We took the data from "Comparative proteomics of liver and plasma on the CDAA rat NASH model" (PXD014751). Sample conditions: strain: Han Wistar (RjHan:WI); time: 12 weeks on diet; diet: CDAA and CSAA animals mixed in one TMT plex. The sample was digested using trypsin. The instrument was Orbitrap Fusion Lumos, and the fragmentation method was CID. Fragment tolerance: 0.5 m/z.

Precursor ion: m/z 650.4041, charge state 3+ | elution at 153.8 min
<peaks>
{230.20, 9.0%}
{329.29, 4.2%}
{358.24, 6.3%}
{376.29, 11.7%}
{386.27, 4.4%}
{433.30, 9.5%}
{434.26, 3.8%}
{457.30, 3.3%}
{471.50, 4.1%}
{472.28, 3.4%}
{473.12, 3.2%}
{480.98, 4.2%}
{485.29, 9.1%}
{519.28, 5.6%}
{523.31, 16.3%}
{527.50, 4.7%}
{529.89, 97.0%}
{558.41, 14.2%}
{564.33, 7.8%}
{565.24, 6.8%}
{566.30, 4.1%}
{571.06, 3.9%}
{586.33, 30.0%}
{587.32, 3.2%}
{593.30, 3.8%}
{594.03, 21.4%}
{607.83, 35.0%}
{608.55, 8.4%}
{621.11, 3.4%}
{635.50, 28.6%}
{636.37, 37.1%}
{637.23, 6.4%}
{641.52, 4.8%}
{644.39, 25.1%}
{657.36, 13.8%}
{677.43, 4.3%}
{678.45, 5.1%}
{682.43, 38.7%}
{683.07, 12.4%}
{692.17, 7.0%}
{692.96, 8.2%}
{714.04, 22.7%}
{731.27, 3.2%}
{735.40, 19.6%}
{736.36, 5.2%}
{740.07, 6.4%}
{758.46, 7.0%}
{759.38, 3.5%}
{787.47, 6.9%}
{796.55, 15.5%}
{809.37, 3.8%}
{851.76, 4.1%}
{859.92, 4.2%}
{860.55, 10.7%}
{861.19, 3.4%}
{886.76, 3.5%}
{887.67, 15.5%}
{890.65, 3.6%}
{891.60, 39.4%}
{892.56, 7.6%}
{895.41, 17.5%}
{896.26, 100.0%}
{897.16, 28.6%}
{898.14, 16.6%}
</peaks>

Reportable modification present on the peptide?
Yes. Present: a TMT 6/10/11-plex tag on the N-terminus, a TMT 6/10/11-plex tag on K4 and a TMT 6/10/11-plex tag on K11.

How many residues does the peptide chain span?
Residue count: 11.

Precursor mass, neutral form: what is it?
1948.190 Da; that is (m/z − 1.00728) times 3.

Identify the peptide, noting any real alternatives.
[TMT6plex]-QLDK[TMT6plex]DGVVLFK[TMT6plex]
How sure: very high

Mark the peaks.
y(1) at 376.29 | y(2) at 523.31 | y(3) at 636.37 | y(4) at 735.40 | y(6) at 891.60 | y(8)++ at 682.43 | y(9)++ at 740.07 | y(10)++ at 796.55 | b(3) at 586.33 | b(5)++ at 529.89 | b(7)++ at 607.83 | b(8)++ at 657.36 | b(9)++ at 714.04 | b(6)++ or a(3) at 558.41 | precursor-H2O+++ at 644.39 | b(3) isotope at 587.32 | y(3) isotope at 637.23 | y(4) isotope at 736.36 | y(6) isotope at 892.56